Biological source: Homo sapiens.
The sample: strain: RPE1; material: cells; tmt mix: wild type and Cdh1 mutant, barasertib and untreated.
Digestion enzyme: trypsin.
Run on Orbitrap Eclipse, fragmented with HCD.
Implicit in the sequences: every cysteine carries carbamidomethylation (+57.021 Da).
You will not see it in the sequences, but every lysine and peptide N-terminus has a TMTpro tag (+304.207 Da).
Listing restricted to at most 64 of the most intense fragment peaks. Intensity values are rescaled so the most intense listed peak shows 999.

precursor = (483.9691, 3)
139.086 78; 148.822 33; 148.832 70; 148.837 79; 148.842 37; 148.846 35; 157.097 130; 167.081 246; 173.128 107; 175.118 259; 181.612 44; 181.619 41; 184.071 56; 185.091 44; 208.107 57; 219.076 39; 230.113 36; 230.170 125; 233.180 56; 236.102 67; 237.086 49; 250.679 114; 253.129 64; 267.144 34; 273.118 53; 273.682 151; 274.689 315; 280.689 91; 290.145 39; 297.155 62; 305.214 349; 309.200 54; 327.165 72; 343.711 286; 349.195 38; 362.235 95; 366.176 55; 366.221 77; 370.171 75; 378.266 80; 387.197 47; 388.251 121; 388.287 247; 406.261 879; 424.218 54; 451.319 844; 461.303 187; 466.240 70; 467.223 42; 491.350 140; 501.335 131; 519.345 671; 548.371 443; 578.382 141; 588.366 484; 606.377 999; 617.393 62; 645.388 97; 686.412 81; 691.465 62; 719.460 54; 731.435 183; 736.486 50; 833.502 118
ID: GLAALDGPK
Confidence: 0.99
Molecular formula: C53[13C]14H114N12[15N]4O18
Monoisotopic mass: 1448.8848 Da
Precursor mass error: +0.5 ppm
Intensity explained: 27%
Protein match: Cytochrome P450 4X1 (CYP4X1, Q8N118)
Residues: 124-132
Protein's organism: Homo sapiens
Precursor neutral mass: 1448.885 Da
Ion assignments: 451.319: y(1), 588.366: y(3)-NH3, 548.371: y(2), 305.214: tag ion, 274.689: y(2)++, 833.502: y(5), 362.235: b(1), 617.393: b(4)